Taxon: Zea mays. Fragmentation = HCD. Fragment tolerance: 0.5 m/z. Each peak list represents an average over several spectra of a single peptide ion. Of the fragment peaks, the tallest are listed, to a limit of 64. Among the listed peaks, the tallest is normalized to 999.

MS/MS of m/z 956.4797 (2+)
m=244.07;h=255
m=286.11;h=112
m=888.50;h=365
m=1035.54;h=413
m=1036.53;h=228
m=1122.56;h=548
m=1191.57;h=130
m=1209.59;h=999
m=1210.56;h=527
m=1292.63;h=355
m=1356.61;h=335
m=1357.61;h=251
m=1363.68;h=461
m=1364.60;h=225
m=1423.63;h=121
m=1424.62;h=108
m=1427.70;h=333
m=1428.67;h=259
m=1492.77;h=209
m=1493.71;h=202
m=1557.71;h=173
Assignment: EIIEAM(ox)SSFNERPIIF
Estimated confidence: good
Could also be: none
Molecular formula: C86H134N20O27S
Calculated monoisotopic mass: 1910.9448 Da
Matched intensity: 73%
Cleavages seen: 7 of 15
Protein: NADP-dependent malic enzyme, chloroplastic (MOD1, P16243)
Organism: Zea mays
Order taken from the database: E1-E4, N10-R12, P13-F16
Peaks accounted for:
888.50  y7
1035.54  y8
1036.53  y8 isotope
1122.56  y9
1191.57  y10-H2O
1209.59  y10
1210.56  y10 isotope
1356.61  y11
1357.61  y11 isotope
1423.63  b12
1424.62  b12 isotope
1427.70  y12
1428.67  y12 isotope
1492.77  a13